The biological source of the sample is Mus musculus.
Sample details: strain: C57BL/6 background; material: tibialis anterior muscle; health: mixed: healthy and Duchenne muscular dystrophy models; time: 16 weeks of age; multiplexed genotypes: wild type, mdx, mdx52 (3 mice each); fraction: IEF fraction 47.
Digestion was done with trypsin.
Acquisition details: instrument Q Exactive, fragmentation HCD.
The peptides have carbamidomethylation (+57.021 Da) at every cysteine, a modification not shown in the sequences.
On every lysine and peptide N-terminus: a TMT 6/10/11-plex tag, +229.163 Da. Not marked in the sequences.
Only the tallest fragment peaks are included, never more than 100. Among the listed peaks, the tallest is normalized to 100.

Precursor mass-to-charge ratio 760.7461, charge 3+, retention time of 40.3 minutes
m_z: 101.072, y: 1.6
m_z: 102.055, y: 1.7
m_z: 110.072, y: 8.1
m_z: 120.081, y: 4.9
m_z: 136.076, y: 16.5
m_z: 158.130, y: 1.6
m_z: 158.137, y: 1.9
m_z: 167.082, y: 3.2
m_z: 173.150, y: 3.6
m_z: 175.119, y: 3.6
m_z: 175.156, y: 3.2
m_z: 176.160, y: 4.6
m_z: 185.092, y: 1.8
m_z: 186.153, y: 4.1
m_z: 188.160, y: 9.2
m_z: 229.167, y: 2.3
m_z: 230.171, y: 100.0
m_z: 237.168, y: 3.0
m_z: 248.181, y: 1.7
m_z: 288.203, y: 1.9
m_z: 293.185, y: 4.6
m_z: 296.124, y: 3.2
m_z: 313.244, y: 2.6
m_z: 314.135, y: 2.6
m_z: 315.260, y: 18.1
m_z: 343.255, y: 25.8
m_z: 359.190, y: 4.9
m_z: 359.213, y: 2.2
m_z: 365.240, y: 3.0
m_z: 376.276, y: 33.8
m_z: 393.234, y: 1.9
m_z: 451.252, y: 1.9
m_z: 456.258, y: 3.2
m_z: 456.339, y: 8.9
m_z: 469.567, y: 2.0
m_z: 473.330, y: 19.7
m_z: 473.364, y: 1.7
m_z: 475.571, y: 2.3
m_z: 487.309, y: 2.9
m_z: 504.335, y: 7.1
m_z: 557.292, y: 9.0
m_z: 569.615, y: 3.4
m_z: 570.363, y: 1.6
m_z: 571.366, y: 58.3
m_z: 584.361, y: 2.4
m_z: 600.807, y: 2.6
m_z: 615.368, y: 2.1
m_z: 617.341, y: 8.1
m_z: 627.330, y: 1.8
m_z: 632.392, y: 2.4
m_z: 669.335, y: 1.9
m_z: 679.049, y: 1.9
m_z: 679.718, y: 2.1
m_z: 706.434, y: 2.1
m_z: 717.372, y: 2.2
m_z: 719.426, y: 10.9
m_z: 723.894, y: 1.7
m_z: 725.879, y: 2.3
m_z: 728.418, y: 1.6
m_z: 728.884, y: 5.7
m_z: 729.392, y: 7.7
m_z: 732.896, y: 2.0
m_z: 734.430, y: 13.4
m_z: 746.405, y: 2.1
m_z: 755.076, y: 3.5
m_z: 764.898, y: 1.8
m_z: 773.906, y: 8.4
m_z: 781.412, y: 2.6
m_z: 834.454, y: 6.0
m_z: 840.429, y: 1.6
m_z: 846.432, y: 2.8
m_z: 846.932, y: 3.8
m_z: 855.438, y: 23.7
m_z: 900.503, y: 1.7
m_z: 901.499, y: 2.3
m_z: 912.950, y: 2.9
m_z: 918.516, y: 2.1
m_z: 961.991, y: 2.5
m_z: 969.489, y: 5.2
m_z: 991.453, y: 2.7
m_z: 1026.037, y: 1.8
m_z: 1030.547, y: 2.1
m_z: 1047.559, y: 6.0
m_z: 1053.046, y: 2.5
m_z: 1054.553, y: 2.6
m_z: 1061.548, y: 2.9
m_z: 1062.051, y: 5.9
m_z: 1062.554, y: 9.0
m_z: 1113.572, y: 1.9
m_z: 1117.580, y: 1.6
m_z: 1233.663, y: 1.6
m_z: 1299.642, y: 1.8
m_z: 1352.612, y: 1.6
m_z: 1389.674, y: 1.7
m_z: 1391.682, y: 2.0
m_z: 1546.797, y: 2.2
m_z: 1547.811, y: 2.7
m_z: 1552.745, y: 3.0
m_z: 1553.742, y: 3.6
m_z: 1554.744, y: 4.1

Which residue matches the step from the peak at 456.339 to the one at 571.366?
With a residue mass of 115.027, aspartate (D) matches the gap of 115.027.

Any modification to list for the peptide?
The answer is yes: deamidation on N12.

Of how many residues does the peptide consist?
The peptide is 16 residues long.

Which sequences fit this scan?
ILDYPSEVSGRN[Deamidated]SQQK
Confidence in the match: near certain, 99%

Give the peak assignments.
  230.171 tag ion
  571.366 b3+
  376.276 y1+
  343.255 b1+
  855.438 y13++
  315.260 a1+
  136.076 immonium Y
  734.430 b4+
  719.426 y4+
  456.339 b2+
  773.906 y12++
  617.341 y9++
  504.335 y2+
  834.454 y5+
  1047.559 b7+
  969.489 y15++
  846.932 y13-NH3++
  755.076 precursor-NH3+++
  167.082 internal PS-H2O
  296.124 internal PSE-H2O
  912.950 y14++
  487.309 y2-NH3+
  846.432 y13-H2O++
  1547.811 y12+ isotope
  781.412 b12++
  314.135 internal PSE
  632.392 y3+
  1546.797 y12+
  706.434 a4+
  918.516 b6+
  615.368 y3-NH3+
  1030.547 y7-NH3+
  185.092 internal PS
  764.898 y12-H2O++
  723.894 b11++
  102.055 immonium E
  900.503 b6-H2O+
  1117.580 y8-NH3+
  101.072 immonium Q
  1233.663 b9+

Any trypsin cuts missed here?
Yes; the enzyme missed 1, after R11.

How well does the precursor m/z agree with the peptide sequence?
With a calculated m/z of 760.7460, the error comes to +0.1 ppm.